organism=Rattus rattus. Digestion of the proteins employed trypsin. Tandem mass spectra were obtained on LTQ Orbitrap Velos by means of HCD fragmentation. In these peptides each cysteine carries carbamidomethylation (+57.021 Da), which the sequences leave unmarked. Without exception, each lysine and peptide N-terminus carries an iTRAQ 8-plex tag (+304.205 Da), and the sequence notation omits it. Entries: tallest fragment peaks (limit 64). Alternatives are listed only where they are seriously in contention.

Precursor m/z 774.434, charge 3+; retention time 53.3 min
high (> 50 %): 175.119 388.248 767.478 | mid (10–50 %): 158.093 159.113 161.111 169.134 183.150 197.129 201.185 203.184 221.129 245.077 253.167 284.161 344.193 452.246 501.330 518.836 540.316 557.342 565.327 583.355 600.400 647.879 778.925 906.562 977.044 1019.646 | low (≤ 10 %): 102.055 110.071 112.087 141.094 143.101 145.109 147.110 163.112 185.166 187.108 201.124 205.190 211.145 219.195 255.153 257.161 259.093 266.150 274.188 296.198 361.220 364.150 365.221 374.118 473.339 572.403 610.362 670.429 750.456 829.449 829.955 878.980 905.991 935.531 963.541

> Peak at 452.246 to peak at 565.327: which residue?
Gap of 113.081 observed, consistent with residue mass 113.084 for leucine or isoleucine (L/I).

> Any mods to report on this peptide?
Reportable modification: yes; oxidation on M1.

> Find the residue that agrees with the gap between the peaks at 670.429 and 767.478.
The gap comes to 97.049. The residue that fits is proline (P), residue mass 97.053.

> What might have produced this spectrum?
M(+15.99)LVTFDEELRPLPVSVR
P(correct): 0.99

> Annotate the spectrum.
y7 at 767.478, y1 at 175.119, y11(2+) at 647.879, y5 at 557.342, y9(2+) at 518.836, b1 at 452.246, int PV at 197.129, b2-CH4SO at 501.330, int PV-CO at 169.134, y1-NH3 at 158.093, int VS-CO at 159.113, b3-CH4SO at 600.400, y13(2+) at 778.925, y3-NH3 at 344.193, int PL-CO at 183.150, y5-NH3 at 540.316, y8-NH3 at 906.562, b2 at 565.327, int PVS at 284.161, y10(2+) at 583.355, int DE at 245.077, y9-NH3 at 1019.646, int PL at 211.145, int TFD at 364.150, Imm-R-NH3 at 112.087, int VS at 187.108, y16(2+) at 935.531, y2 at 274.188, y7-NH3 at 750.456, y3 at 361.220, b6-CH4SO at 963.541, y14(2+) M+1 at 829.955, int DEE at 374.118, int VT at 201.124, int PVS-H2O at 266.150, y14(2+) at 829.449, y15(2+) at 878.980, y2-NH3 at 257.161, y6 at 670.429, Imm-E at 102.055, int EE at 259.093

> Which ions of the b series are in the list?
b1 and b2.

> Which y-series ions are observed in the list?
y1, y2, y3, y5, y6, y7, y9, y10, y11, y13, y14, y15 and y16.

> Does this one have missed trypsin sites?
Missed sites: 0.

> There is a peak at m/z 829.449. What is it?
mz=829.449; ion=y14(2+); description=the last 14 residues (TFDEELRPLPVSVR), charge 2+